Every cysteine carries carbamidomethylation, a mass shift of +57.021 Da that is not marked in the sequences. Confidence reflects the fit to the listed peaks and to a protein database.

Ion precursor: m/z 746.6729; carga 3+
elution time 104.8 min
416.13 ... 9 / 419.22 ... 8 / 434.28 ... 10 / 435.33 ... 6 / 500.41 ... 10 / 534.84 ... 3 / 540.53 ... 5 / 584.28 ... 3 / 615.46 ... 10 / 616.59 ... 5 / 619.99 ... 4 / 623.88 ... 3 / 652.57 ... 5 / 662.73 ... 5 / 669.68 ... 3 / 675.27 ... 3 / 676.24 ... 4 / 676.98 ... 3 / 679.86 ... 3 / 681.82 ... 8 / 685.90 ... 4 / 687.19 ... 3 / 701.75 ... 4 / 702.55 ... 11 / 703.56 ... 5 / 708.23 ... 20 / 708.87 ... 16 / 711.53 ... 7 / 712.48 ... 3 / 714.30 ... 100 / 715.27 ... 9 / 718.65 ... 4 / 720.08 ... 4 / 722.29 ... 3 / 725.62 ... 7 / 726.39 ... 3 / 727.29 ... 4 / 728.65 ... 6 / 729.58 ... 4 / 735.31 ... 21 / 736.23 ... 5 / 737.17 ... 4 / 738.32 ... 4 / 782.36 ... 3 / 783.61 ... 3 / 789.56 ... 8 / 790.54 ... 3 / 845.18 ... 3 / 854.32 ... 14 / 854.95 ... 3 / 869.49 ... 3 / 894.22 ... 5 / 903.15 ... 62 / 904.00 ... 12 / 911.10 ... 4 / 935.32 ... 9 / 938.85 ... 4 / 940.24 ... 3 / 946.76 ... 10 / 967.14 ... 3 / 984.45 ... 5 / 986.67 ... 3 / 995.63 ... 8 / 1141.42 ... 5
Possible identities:
1) TFGGAPGFSLGS(+79.97)PLSS(+79.97)PVFPR 0.75
2) TFGGAPGFS(+79.97)LGSPLSS(+79.97)PVFPR 0.10
3) TFGGAPGFS(+79.97)LGS(+79.97)PLSSPVFPR 0.05
Same sequence; the site is what is uncertain.
Protein match: Desmin (Des, P31001)
Protein's organism: Mus musculus
Neutral mass: 2236.997 Da
Matched peaks for the leading candidate: 419.22 = y(3), 615.46 = y(5), 782.36 = y(6), 869.49 = y(7), 623.88 = y(10)++, 708.87 = y(12)++, 903.15 = y(16)++, 995.63 = y(19)++, 434.28 = b(5), 735.31 = b(8), 500.41 = y(4)-H2O, 946.76 = y(19)-H3PO4++, 416.13 = b(5)-H2O, 854.32 = y(15)++ or y(16)-H3PO4++, 935.32 = b(10) or b(19)-H3PO4++, 714.30 = prec-H3PO4+++, 616.59 = y(5) iso1, 736.23 = b(8) iso1

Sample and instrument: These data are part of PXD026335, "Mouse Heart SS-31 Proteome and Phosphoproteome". Organism(s): Mus musculus. Recorded for this sample: material: heart; extract: phosphopeptide enrichment (Fe-IMAC); method: LTQ Orbitrap Velos, CID ion trap MS/MS. Protein digestion was performed with trypsin. Fragmented by CID. MS2 resolution: low (0.5 m/z tolerance).